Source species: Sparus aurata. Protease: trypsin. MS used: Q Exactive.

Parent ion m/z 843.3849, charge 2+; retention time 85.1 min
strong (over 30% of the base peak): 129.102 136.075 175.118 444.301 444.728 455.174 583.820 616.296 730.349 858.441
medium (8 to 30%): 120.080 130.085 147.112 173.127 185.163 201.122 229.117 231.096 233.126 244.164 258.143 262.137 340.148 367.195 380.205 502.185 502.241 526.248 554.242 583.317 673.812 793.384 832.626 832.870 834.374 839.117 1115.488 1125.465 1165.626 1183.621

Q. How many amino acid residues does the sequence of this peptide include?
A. It has 14 residues.

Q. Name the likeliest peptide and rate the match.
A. (-17.03)-QDIDVEDEEADLRR
Assignment confidence: firm, 99%

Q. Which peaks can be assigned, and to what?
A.
y1: 175.118
int(DI-CO): 201.122
int(DI): 229.117
b3: 340.148
y3: 444.301
y7++: 444.728
b4: 455.174
y8++: 502.241
a5: 526.248
b5: 554.242
y10++: 616.296
y11++: 673.812
y12++: 730.349
precursor-H2O++: 834.374
y9-NH3: 1115.488

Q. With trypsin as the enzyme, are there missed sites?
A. Total missed: 1 (after R13).

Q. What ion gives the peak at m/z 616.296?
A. You are looking at y10++ at m/z 616.296, which corresponds to the last 10 residues (VEDEEADLRR), charge 2+.

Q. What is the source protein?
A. ubiquitinyl hydrolase 1 (ATXN3, A0A671W4T9), residues 243 to 256.